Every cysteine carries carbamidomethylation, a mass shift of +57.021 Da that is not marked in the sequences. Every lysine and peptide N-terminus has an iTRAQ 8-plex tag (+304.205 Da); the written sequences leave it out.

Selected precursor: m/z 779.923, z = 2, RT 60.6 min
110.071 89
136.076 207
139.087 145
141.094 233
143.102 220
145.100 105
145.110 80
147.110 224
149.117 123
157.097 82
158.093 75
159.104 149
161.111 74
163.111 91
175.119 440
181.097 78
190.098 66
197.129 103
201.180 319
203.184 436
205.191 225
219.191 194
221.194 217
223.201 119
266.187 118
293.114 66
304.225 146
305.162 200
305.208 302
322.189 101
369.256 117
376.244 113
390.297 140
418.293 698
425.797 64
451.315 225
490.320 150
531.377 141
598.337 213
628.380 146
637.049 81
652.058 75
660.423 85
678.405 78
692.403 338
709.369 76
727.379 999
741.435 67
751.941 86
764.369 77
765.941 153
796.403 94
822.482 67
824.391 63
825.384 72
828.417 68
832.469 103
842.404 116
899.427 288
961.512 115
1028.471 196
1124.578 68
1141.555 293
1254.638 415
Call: LIEGN[+0.9840]EYIFR (confidence 50%); or LLEGN[+0.9840]EYIFR (confidence 50%)
Mass alone cannot separate the I and L versions.
Explained peaks (top candidate): 727.379 [y5+]; 418.293 [b1+]; 175.119 [y1+]; 1141.555 [y9+]; 899.427 [y7+]; 598.337 [y4+]; 136.076 [Y immonium]; 305.162 [y2-NH3+]; 1028.471 [y8+]; 531.377 [b2+]; 390.297 [a1+]; 842.404 [y6+]; 961.512 [b6+]; 832.469 [b5+]; 322.189 [y2+]; 660.423 [b3+]; 709.369 [y5-H2O+]; 158.093 [y1-NH3+]; 825.384 [y6-NH3+]; 1124.578 [b7+]; 293.114 [int EY]; 824.391 [y6-H2O+]

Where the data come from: Organism of origin: Sus scrofa domesticus. Recorded for this sample: run type: fraction series; strain: Duroc x Landrace x Large White crossbred; material: longissimus dorsi skeletal muscle; multiplexed diets: control (1.31% lysine), lysine deficiency (0.83% lysine), lysine rescue, pooled reference; fraction: 12. Protein digestion was performed with trypsin. Recorded with HCD fragmentation (instrument: Orbitrap Fusion).